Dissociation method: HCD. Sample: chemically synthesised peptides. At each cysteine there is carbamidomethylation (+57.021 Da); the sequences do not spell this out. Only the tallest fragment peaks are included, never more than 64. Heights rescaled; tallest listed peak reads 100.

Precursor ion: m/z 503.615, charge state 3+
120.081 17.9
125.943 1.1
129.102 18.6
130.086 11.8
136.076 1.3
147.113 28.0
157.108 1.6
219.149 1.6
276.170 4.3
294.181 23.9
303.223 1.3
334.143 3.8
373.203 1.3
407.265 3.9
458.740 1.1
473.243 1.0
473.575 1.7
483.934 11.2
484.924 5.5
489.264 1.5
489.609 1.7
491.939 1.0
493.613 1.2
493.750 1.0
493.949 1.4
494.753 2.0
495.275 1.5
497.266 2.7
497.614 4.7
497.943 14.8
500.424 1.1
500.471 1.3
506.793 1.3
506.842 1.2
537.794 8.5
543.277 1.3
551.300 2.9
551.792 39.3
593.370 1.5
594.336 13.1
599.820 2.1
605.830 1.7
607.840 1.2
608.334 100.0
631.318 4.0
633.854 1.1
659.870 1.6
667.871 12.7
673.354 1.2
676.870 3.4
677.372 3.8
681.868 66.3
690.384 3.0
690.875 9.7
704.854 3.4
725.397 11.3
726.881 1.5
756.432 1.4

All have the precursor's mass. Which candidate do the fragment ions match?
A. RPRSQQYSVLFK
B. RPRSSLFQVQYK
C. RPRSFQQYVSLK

A, that is, RPRSQQYSVLFK. b and y ions with a match: 10 for A, 3 for B and 3 for C.

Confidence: 99%
Assigned peaks:
* 147.113 = y1
* 294.181 = y2
* 407.265 = y3
* 593.370 = y5
* 756.432 = y6
* 676.870 = y11++
* 458.740 = b7++
* 551.792 = b9++
* 608.334 = b10++
* 681.868 = b11++
* 129.102 = y1-H2O
* 130.086 = y1-NH3
* 276.170 = y2-H2O
* 667.871 = y11-H2O++
* 543.277 = b9-NH3++
* 599.820 = b10-NH3++
* 673.354 = b11-NH3++
* 497.614 = precursor-H2O+++
* 497.943 = precursor-NH3+++
* 120.081 = immonium F
* 136.076 = immonium Y
* 677.372 = y11++ isotope